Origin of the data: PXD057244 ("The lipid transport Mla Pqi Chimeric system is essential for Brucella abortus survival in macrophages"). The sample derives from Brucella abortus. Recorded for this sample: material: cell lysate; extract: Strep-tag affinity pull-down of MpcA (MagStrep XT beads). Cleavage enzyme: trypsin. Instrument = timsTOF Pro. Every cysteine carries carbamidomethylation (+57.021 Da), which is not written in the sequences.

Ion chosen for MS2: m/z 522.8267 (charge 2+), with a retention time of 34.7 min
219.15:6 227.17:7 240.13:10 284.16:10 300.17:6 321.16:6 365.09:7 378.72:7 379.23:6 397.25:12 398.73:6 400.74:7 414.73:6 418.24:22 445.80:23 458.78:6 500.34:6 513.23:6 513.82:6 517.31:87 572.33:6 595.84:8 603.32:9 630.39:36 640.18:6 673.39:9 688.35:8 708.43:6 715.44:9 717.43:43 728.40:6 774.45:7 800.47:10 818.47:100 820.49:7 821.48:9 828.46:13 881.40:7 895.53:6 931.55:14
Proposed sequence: LLTSLVTAAR
Probability: 99%
Theoretical neutral mass: 1043.6339 Da; Share of listed intensity explained: 61%; Bonds covered: 6 of 9; Organism: Brucella abortus; Observed mass: 1043.639 Da; Residues the ladder does not order: T7-R10
Peak assignments:
418.24 y4
517.31 y5
630.39 y6
717.43 y7
818.47 y8
931.55 y9
227.17 b2
300.17 y3-NH3
800.47 y8-H2O
400.74 y8-H2O²⁺
397.25 b4-H2O
513.82 precursor-H2O²⁺